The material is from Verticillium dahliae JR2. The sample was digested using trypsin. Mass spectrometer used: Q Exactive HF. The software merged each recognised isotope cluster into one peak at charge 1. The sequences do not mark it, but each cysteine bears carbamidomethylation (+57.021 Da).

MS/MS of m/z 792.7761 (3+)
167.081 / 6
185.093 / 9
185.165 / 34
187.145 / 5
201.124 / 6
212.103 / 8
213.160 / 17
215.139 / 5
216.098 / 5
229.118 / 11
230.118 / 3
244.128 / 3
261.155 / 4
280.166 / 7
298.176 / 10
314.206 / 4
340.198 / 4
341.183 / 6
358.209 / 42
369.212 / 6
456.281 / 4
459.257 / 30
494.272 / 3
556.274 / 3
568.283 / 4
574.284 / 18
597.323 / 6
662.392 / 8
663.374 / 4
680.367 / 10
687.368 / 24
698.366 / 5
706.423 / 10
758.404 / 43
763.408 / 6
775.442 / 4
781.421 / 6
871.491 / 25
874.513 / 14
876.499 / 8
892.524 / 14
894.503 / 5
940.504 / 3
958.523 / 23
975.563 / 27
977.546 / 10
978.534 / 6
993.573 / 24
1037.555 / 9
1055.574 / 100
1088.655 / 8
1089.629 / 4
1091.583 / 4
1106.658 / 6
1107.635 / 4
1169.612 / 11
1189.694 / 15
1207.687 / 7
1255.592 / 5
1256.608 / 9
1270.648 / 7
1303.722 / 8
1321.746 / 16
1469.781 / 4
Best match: LVTAALHSVTLTNPSLALDTPNK
How sure: firm
Error: +0.2 ppm
Bonds covered: 17 of 22
Precursor neutral mass: 2375.306 Da
What each peak is: 1055.574 -> y(10) | 758.404 -> y(7) | 358.209 -> y(3) | 185.165 -> a(2) | 459.257 -> y(4) | 975.563 -> b(10)-18 | 871.491 -> y(8) | 687.368 -> y(6) | 993.573 -> b(10) | 958.523 -> y(9) | 574.284 -> y(5) | 213.160 -> b(2) | 1321.746 -> b(13) | 1189.694 -> b(12)-18 | 874.513 -> b(9)-18 | 892.524 -> b(9) | 229.118 -> internal LD | 1169.612 -> y(11) | 706.423 -> b(7) | 298.176 -> internal PSL | 1037.555 -> y(10)-18 | 185.093 -> internal PS | 1088.655 -> b(11)-18 | 212.103 -> internal NP | 280.166 -> internal PSL-18 | 1106.658 -> b(11) | 167.081 -> internal PS-18 | 597.323 -> internal PSLALD | 201.124 -> internal VT | 369.212 -> internal PSLA | 341.183 -> y(3)-17 | 216.098 -> internal TN | 215.139 -> internal TL | 187.145 -> internal TL-28 | 261.155 -> y(2) | 314.206 -> b(3) | 340.198 -> y(3)-18 | 456.281 -> b(5) | 775.442 -> b(8)-18 | 556.274 -> y(5)-18 | 940.504 -> y(9)-18 | 244.128 -> y(2)-17